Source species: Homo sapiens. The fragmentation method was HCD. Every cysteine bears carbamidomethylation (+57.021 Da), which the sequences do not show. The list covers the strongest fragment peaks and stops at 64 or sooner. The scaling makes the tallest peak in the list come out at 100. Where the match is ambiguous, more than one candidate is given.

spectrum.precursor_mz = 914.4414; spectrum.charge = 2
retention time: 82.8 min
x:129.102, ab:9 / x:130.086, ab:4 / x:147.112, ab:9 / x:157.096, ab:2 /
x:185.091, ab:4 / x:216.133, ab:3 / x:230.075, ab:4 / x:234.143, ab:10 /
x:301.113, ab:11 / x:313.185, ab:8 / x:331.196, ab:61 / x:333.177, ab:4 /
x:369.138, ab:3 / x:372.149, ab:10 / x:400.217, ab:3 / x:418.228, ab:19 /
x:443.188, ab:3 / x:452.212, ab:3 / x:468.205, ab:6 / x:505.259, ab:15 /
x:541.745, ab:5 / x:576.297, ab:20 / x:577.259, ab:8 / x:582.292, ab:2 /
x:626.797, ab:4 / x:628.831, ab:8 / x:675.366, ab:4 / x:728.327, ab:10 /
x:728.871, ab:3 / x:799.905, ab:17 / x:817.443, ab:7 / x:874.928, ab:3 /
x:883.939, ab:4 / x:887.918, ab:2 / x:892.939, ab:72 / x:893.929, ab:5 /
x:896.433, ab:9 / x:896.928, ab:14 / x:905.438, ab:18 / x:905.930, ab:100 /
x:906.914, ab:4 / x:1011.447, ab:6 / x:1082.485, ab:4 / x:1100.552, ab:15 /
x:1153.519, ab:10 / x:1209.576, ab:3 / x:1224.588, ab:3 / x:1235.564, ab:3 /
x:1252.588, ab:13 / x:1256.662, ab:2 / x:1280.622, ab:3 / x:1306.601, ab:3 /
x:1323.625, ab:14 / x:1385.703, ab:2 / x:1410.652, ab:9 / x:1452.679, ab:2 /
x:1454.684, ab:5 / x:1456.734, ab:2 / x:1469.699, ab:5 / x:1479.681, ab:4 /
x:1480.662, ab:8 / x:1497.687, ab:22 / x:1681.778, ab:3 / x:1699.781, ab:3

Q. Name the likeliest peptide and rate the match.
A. (+43.01)-GEAAAERPGEAAVASSPSK, 99%

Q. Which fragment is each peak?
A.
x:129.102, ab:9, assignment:y1-H2O+ / x:130.086, ab:4, assignment:y1-NH3+ / x:147.112, ab:9, assignment:y1+ / x:157.096, ab:2, assignment:internal-SP-CO /
x:185.091, ab:4, assignment:internal-SP / x:216.133, ab:3, assignment:y2-H2O+ / x:230.075, ab:4, assignment:b2+ / x:234.143, ab:10, assignment:y2+ /
x:301.113, ab:11, assignment:b3+ / x:313.185, ab:8, assignment:y3-H2O+ / x:331.196, ab:61, assignment:y3+ / x:333.177, ab:4, assignment:? /
x:369.138, ab:3, assignment:? / x:372.149, ab:10, assignment:b4+ / x:400.217, ab:3, assignment:y4-H2O+ / x:418.228, ab:19, assignment:y4+ /
x:443.188, ab:3, assignment:b5+ / x:452.212, ab:3, assignment:? / x:468.205, ab:6, assignment:? / x:505.259, ab:15, assignment:y5+ /
x:541.745, ab:5, assignment:b11++ / x:576.297, ab:20, assignment:y6+ / x:577.259, ab:8, assignment:b12++ / x:582.292, ab:2, assignment:? /
x:626.797, ab:4, assignment:b13++ / x:628.831, ab:8, assignment:y13++ / x:675.366, ab:4, assignment:y7+ / x:728.327, ab:10, assignment:b7+ /
x:728.871, ab:3, assignment:y15++ / x:799.905, ab:17, assignment:y17++ / x:817.443, ab:7, assignment:y9+ / x:874.928, ab:3, assignment:? /
x:883.939, ab:4, assignment:? / x:887.918, ab:2, assignment:? / x:892.939, ab:72, assignment:? / x:893.929, ab:5, assignment:? /
x:896.433, ab:9, assignment:? / x:896.928, ab:14, assignment:? / x:905.438, ab:18, assignment:p-H2O++ / x:905.930, ab:100, assignment:p-NH3++ /
x:906.914, ab:4, assignment:? / x:1011.447, ab:6, assignment:b10+ / x:1082.485, ab:4, assignment:b11+ / x:1100.552, ab:15, assignment:y12+ /
x:1153.519, ab:10, assignment:b12+ / x:1209.576, ab:3, assignment:? / x:1224.588, ab:3, assignment:a13+ / x:1235.564, ab:3, assignment:b13-NH3+ /
x:1252.588, ab:13, assignment:b13+ / x:1256.662, ab:2, assignment:y13+ / x:1280.622, ab:3, assignment:? / x:1306.601, ab:3, assignment:b14-NH3+ /
x:1323.625, ab:14, assignment:b14+ / x:1385.703, ab:2, assignment:y14+ / x:1410.652, ab:9, assignment:b15+ / x:1452.679, ab:2, assignment:? /
x:1454.684, ab:5, assignment:? / x:1456.734, ab:2, assignment:y15+ / x:1469.699, ab:5, assignment:a16+ / x:1479.681, ab:4, assignment:b16-H2O+ /
x:1480.662, ab:8, assignment:b16-NH3+ / x:1497.687, ab:22, assignment:b16+ / x:1681.778, ab:3, assignment:b18+ / x:1699.781, ab:3, assignment:?

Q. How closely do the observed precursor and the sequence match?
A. By calculation the m/z is 914.4452, which means an error of -4.2 ppm.